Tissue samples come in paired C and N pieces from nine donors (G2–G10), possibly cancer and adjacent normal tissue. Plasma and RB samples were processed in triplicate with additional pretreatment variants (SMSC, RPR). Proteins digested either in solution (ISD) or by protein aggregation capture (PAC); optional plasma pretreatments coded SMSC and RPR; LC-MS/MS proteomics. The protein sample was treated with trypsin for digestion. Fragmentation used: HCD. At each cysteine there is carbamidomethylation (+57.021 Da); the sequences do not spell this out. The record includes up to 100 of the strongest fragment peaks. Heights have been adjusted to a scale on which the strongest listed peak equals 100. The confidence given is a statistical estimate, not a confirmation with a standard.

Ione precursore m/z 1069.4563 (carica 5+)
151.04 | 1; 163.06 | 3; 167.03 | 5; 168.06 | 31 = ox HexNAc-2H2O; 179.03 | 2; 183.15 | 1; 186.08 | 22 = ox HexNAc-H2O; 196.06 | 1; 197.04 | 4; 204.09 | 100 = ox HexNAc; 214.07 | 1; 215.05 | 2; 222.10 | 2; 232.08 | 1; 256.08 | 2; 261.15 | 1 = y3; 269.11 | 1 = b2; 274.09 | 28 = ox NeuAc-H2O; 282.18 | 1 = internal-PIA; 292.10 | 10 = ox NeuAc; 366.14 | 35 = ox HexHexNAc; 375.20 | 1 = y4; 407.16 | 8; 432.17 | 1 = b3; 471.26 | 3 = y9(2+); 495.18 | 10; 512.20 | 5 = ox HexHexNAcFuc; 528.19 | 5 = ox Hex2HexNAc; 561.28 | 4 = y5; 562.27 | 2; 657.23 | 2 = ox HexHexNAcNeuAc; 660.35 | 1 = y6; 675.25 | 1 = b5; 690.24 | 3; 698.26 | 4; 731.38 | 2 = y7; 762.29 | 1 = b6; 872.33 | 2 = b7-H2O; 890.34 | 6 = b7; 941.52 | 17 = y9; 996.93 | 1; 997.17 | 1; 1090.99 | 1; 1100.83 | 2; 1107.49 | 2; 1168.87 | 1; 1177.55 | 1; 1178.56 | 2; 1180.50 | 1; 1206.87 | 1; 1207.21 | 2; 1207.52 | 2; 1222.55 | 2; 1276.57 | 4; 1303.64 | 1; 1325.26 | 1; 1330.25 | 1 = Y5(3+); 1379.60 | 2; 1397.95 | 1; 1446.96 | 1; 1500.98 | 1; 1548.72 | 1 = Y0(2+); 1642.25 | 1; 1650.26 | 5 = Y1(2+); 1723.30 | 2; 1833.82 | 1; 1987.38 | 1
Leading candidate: MHYDQSQPPYYNVTAM(ox)NVPIAVWNGGK carrying about 2247 Da of N-glycan of unsettled composition, probability 90%
Precursor neutral mass: 5342.245 Da